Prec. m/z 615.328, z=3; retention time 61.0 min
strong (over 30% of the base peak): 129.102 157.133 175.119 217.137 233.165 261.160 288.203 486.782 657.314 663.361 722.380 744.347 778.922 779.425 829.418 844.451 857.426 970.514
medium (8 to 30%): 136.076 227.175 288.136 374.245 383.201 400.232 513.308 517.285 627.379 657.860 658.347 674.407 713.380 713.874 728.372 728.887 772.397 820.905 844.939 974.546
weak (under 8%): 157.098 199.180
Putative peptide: GVMIENIDKVLDRGER
Probability correct: 0.99
Elemental formula: C77H134N24O26S; Intensity explained: 31%; Bond coverage: 7 of 15; Protein's organism: Arabidopsis thaliana; Precursor neutral mass: 1842.962 Da
Fragment annotation: y1 (175.119) | y4 (517.285) | y8++ (486.782) | y11++ (657.860) | y12++ (722.380) | y13++ (778.922) | b2 (157.098) | b3 (288.136) | y6-NH3 (728.372) | y12-H2O++ (713.380) | y12-NH3++ (713.874) | a2 (129.102) | y13++ 13C (779.425)

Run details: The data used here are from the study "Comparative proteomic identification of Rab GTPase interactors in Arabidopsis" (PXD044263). Species of origin: Arabidopsis thaliana. Experimental condition: strain: Col-0; material: roots; treatment: naphthyl acetic acid; dose: 5 µM; time: 3 days after treatment (17 days growth); medium: 0.3x Murashige and Skoog, 1% sucrose, liquid; extract: anti-GFP co-immunoprecipitation of crosslinked microsomes. Digested with trypsin. These spectra were measured on Q Exactive.